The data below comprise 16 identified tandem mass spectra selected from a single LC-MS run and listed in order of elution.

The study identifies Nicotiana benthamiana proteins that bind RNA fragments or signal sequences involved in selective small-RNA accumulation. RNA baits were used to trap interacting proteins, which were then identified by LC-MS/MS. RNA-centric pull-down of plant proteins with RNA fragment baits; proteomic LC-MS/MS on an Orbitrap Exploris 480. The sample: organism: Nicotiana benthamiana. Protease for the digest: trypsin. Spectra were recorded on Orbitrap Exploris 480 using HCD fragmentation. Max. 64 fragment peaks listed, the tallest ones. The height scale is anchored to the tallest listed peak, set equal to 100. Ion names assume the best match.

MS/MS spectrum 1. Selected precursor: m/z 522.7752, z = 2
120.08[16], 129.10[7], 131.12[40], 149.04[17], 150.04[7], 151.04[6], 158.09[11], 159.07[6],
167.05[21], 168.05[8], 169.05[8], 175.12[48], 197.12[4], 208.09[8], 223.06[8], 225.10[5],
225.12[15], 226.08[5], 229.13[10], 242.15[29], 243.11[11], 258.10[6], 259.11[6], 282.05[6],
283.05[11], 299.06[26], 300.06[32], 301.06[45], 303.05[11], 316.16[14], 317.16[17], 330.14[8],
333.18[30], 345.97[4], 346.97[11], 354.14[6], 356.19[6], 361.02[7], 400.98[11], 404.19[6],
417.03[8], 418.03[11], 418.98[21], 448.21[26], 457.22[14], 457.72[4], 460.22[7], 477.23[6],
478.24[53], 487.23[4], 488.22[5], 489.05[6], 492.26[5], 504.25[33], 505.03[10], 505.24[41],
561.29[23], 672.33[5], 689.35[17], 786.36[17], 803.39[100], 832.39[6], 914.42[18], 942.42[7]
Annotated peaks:
175.12 y1 +R
333.18 y3 +SA
448.21 y4 +D
561.29 y5 +I
689.35 y6 +Q
803.39 y7 +N
242.15 b2 +LQ
356.19 b3 +N
158.09 y1-NH3
229.13 y2-NH3
316.16 y3-NH3
672.33 y6-NH3
786.36 y7-NH3
914.42 y8-NH3
457.22 y8-H2O^2+
457.72 y8-NH3^2+
225.12 b2-NH3
Rank 1: LQNQIDSAR
Est. probability: 99%
Observed mass: 1043.536 Da

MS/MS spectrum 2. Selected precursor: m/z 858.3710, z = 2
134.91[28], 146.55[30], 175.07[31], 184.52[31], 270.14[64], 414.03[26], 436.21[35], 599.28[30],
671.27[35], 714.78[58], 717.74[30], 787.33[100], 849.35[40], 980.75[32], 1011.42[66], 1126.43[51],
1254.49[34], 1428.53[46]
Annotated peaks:
436.21 y4
599.28 y5 +Y
787.33 y7 +GM
1011.42 y9 +SH
1126.43 y10 +D
1254.49 y11 +Q
671.27 y12^2+ +S
714.78 y13^2+ +S
175.07 b2 +SS
270.14 b3-H2O
849.35 p-H2O^2+
Rank 1: SSLSSQDSHGMYSSSR
Est. probability: 90%
Observed mass: 1714.727 Da

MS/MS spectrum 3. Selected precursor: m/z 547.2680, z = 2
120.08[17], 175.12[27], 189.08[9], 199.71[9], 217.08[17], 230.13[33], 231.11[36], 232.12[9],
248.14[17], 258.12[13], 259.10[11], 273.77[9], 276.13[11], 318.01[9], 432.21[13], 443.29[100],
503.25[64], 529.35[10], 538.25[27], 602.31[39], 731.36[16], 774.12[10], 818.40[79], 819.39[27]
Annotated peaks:
175.12 y1 +R
432.21 y3 +QE
503.25 y4 +A
602.31 y5 +V
731.36 y6 +E
818.40 y7 +S
276.13 b2 +QF
258.12 b2-H2O
259.10 b2-NH3
248.14 a2
538.25 p-H2O^2+
189.08 int(SE-CO)
217.08 int(SE)
120.08 imm F
Rank 1: QFSEVAQER
Est. probability: 99%
Observed mass: 1092.521 Da

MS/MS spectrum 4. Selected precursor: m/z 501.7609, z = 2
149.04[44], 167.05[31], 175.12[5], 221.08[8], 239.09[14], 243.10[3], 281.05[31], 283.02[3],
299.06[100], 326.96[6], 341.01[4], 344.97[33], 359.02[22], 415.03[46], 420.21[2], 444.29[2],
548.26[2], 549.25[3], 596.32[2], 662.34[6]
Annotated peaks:
175.12 y1 +R
420.21 y3 +NM
548.26 y4 +Q
243.10 b3 +GGQ
Rank 1: GGQVIQNMR
Est. probability: 90%
Observed mass: 1001.507 Da

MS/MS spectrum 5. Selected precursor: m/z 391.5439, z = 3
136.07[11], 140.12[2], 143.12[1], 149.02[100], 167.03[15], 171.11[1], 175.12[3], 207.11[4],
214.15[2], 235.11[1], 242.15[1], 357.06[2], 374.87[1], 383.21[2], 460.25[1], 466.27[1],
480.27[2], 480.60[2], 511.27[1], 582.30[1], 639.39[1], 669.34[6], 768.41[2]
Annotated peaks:
175.12 y1 +R
383.21 y3 +AH
511.27 y4 +Q
582.30 y5 +A
669.34 y6 +S
768.41 y7 +V
235.11 b2 +YA
207.11 a2
136.07 imm Y
Rank 1: YAGLVSAQAHR
Est. probability: 99%
Observed mass: 1171.610 Da

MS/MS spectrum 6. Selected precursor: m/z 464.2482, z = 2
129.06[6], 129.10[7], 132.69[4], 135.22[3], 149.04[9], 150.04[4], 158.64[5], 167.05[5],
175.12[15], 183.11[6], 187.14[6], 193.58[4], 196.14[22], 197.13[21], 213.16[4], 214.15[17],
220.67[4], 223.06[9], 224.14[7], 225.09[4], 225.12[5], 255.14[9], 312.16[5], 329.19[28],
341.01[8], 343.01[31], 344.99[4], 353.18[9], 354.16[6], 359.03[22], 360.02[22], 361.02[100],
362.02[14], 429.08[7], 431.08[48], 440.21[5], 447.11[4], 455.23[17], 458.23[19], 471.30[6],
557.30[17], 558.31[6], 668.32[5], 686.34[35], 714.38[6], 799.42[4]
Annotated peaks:
175.12 y1 +R
329.19 y3 +GP
458.23 y4 +E
557.30 y5 +V
686.34 y6 +E
799.42 y7 +I
255.14 y2-NH3
312.16 y3-NH3
224.14 b2-H2O
225.12 b2-NH3
353.18 b3-H2O
354.16 b3-NH3
214.15 a2
455.23 p-H2O^2+
Rank 1: QIEVEGPR
Est. probability: 99%
Observed mass: 926.482 Da

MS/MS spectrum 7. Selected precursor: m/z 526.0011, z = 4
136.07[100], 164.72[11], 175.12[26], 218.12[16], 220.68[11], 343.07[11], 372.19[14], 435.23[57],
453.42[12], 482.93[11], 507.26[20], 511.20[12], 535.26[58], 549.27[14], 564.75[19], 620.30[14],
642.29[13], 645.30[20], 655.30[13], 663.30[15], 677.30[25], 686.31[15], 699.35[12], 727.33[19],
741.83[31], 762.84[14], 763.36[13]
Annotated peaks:
175.12 y1 +R
435.23 y3 +PY
218.12 y3^2+
549.27 y4 +N
620.30 y5 +A
645.30 y11^2+
372.19 b4
535.26 b5 +Y
564.75 b9^2+
677.30 b12^2+ +PGA
507.26 a5
136.07 imm Y
Rank 1: RGASYYNC(+57.02)RPGAQANPYR
Est. probability: 90%
Observed mass: 2099.975 Da

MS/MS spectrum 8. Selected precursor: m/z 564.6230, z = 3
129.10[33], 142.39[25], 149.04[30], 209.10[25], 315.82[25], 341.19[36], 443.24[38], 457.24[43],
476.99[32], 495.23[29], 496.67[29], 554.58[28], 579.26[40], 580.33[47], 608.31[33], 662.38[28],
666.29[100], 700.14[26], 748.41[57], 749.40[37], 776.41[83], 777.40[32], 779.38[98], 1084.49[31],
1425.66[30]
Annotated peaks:
579.26 y4
666.29 y5 +S
779.38 y6 +I
495.23 b4
608.31 b5 +I
776.41 b7 +PA
457.24 b8^2+ +H
748.41 a7
Rank 1: RHSNIPAHISPC(+57.02)FR
Est. probability: 90%
Observed mass: 1690.847 Da

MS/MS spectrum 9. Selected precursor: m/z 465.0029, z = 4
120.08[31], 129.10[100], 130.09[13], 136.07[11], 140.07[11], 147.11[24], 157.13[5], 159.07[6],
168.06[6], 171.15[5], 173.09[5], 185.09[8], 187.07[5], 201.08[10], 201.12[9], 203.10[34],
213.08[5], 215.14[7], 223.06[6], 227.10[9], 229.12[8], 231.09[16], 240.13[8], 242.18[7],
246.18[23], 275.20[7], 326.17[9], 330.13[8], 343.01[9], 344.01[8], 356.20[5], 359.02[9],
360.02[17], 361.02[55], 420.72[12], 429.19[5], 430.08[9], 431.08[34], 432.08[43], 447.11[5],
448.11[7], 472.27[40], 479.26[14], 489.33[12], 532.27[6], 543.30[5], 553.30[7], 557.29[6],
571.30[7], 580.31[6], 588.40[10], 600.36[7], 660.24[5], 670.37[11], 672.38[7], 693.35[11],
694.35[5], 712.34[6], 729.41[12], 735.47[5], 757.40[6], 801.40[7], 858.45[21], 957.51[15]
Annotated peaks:
147.11 y1 +K
246.18 y2 +V
600.36 y5 +KPE
729.41 y6 +E
858.45 y7 +E
957.51 y8 +V
479.26 y8^2+
757.40 y13^2+
231.09 b2 +TE
472.27 b4 +LK
801.40 b7 +AEE
693.35 b12^2+
129.10 y1-H2O
130.09 y1-NH3
356.20 y6-H2O^2+
420.72 y7-H2O^2+
213.08 b2-H2O
326.17 b3-H2O
203.10 a2
330.13 int(AEE)
429.19 int(AEEV)
Rank 1: TELKAEEVVEEKPEVK
Est. probability: 99%
Observed mass: 1855.982 Da

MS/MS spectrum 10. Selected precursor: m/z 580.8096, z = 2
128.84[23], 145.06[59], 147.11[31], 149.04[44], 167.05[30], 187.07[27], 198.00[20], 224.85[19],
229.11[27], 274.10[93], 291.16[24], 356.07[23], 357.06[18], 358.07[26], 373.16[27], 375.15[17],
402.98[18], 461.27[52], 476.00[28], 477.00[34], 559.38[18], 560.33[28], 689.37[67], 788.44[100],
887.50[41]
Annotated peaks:
147.11 y1 +K
291.16 y3 +GS
461.27 y5 +GL
560.33 y6 +V
689.37 y7 +E
788.44 y8 +V
887.50 y9 +V
145.06 b2 +SG
274.10 b3 +E
373.16 b4 +V
187.07 int(GE)
229.11 int(EV)
Rank 1: SGEVVEVGLGSK
Est. probability: 99%
Observed mass: 1159.605 Da

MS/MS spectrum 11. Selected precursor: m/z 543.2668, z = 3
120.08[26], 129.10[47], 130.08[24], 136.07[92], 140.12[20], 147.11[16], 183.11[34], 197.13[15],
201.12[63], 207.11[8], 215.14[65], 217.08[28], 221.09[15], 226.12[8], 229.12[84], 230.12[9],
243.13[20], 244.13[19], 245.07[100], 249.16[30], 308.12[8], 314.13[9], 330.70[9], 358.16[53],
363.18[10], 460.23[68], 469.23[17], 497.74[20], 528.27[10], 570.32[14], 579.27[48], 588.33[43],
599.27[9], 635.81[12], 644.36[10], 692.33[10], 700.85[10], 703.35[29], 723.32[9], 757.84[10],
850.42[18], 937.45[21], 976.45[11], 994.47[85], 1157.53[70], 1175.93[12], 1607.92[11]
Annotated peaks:
147.11 y1 +K
460.23 y4 +PSE
588.33 y5 +K
703.35 y6 +D
850.42 y7 +F
937.45 y8 +S
469.23 y8^2+
994.47 y9 +G
497.74 y9^2+
1157.53 y10 +Y
579.27 y10^2+
635.81 y11^2+ +I
757.84 y13^2+ +DE
229.12 b2 +LD
358.16 b3 +E
129.10 y1-H2O
130.08 y1-NH3
570.32 y5-H2O
976.45 y9-H2O
201.12 a2
215.14 int(EI-CO)
217.08 int(SE)
221.09 int(YG)
243.13 int(EI)
244.13 int(DK)
245.07 int(DE)
308.12 int(YGS)
120.08 imm F
136.07 imm Y
230.12 b2 isotope
Rank 1: LDEIYGSFDKPSEK
Est. probability: 99%
Observed mass: 1626.779 Da

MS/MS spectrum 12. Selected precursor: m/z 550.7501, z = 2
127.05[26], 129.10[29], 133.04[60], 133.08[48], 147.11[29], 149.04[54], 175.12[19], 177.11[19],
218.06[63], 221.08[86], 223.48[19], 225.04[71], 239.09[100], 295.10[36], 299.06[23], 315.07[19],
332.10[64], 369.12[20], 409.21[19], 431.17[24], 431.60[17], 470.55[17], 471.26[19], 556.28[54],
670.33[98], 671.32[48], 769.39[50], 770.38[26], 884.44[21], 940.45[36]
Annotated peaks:
175.12 y1 +R
409.21 y3 +SF
556.28 y4 +F
670.33 y5 +N
769.39 y6 +V
940.45 y8 +GN
218.06 b2 +C(+57.02)G
332.10 b3 +N
431.17 b4 +V
315.07 b3-NH3
133.04 a1
Rank 1: C(+57.02)GNVNFSFR
Est. probability: 99%
Observed mass: 1099.486 Da

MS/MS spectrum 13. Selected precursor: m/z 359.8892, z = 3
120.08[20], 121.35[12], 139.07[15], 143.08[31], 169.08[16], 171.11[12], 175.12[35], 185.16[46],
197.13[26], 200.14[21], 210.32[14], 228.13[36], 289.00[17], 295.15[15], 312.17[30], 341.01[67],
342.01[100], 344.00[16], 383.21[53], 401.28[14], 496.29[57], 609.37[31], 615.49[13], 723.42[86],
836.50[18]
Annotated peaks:
175.12 y1 +R
312.17 y2 +H
383.21 y3 +A
496.29 y4 +L
609.37 y5 +I
723.42 y6 +N
836.50 y7 +I
143.08 b2 +AA
295.15 y2-NH3
171.11 int(AV)
200.14 int(IN-CO)
228.13 int(IN)
Rank 1: AAVINILAHR
Est. probability: 99%
Observed mass: 1076.646 Da

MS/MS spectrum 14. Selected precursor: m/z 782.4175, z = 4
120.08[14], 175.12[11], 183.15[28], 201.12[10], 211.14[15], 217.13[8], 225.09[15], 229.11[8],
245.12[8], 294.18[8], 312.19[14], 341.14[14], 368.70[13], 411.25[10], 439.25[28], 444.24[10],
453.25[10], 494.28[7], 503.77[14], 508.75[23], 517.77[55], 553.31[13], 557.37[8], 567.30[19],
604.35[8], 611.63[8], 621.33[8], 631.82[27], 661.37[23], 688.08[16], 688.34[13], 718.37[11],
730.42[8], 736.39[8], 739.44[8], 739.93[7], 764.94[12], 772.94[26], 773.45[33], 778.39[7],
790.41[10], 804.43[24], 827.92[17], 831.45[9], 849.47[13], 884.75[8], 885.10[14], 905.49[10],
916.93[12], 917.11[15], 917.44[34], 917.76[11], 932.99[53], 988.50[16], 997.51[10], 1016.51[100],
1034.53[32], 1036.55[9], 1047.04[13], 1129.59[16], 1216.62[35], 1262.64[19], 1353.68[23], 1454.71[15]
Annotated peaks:
175.12 y1 +R
557.37 y5
804.43 y7 +C(+57.02)S
1016.51 y9 +PD
508.75 y9^2+
1129.59 y10 +I
1216.62 y11 +S
1353.68 y12 +H
1454.71 y13 +T
827.92 y15^2+ +TV
932.99 y17^2+ +PI
997.51 y18^2+ +E
1047.04 y19^2+ +V
604.35 b5
661.37 b6 +G
905.49 b8 +PF
453.25 b8^2+
1034.53 b9 +E
517.77 b9^2+
567.30 b10^2+ +V
1262.64 b11 +E
631.82 b11^2+
988.50 y18-H2O^2+
444.24 b8-H2O^2+
183.15 int(PI-CO)
201.12 int(TV)
211.14 int(PI)
217.13 int(PF-CO)
225.09 int(HS)
229.11 int(EV)
245.12 int(PF)
294.18 int(PIT-H2O)
312.19 int(PIT)
439.25 int(VEPI)
120.08 imm F
Rank 1: RKFTAGPFEVEPITVTHSIPDC(+57.02)SGIVLR
Est. probability: 99%
Observed mass: 3125.641 Da

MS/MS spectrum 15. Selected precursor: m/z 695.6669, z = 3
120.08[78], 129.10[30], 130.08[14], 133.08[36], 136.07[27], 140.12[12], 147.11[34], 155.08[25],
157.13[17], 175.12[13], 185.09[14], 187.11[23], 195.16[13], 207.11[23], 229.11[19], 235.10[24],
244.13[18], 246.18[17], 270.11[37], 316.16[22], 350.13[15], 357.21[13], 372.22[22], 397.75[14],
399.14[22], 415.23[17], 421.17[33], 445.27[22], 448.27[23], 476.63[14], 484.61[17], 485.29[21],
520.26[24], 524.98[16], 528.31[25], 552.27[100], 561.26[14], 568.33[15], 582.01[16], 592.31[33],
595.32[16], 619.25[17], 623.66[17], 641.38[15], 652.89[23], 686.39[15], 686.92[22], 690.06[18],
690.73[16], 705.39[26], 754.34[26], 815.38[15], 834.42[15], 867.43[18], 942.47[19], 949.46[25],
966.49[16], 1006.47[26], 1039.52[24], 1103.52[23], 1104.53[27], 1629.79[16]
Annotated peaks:
147.11 y1 +K
246.18 y2 +V
445.27 y4 +AQ
592.31 y5 +M(+15.99)
705.39 y6 +I
834.42 y7 +E
949.46 y8 +D
1006.47 y9 +G
1103.52 y10 +P
552.27 y10^2+
187.11 b2 +VS
754.34 b7
867.43 b8 +I
129.10 y1-H2O
130.08 y1-NH3
357.21 y3-NH3
528.31 y5-CH4SO
1039.52 y10-CH4SO
316.16 b3-H2O
270.11 int(DPG)
350.13 int(DSF)
399.14 int(PGDE)
421.17 int(SFAD)
120.08 imm F
1104.53 y10 isotope
Rank 1: VSFADSFIDPGDEIM(+15.99)AQVK
Est. probability: 99%
Observed mass: 2083.979 Da

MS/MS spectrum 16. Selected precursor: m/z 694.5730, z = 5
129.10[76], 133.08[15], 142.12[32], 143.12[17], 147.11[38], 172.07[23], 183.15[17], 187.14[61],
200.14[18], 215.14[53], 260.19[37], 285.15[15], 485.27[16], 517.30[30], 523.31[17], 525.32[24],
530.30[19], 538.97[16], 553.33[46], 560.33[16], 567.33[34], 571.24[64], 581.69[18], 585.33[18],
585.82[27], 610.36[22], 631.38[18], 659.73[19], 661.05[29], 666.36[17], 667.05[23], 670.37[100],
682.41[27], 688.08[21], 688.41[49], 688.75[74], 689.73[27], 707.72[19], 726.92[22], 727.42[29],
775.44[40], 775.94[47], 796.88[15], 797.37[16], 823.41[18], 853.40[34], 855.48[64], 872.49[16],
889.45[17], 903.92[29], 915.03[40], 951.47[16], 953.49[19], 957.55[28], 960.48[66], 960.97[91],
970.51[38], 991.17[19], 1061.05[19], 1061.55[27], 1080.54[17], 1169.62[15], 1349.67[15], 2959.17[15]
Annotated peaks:
147.11 y1 +K
260.19 y2 +L
187.14 y3^2+ +I
855.48 y8
970.51 y9 +D
585.33 y11^2+ +AK
670.37 y13^2+ +GL
726.92 y14^2+ +L
775.44 y15^2+ +P
517.30 y15^3+
215.14 b2 +IT
960.48 b18^2+
129.10 y1-H2O
953.49 y9-NH3
951.47 b18-H2O^2+
285.15 int(NGL)
727.42 y14^2+ isotope
775.94 y15^2+ isotope
960.97 b18^2+ isotope
Rank 1: ITNGLDLEDKLHPGGPFDPLGLAKDPDQAAILK
Est. probability: 90%
Observed mass: 3467.829 Da